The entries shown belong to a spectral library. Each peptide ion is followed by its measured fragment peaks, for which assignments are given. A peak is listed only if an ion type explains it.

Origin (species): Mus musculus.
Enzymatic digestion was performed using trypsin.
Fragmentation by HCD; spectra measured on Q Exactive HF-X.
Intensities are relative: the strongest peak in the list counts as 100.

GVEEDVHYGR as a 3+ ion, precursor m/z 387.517
102.056	8	imm(E)
110.072	21	imm(H)
129.103	100	a2
136.076	10	imm(Y)
157.097	10	b2
175.120	23	y1
232.141	7	y2
266.635	19	y4++
316.170	8	y5++
373.683	7	y6++
395.204	20	y3
429.200	4	y7-H2O++
493.720	19	b9++
502.721	9	y8++
532.263	23	y4
631.333	4	y5
746.355	8	y6
ID confidence: 99%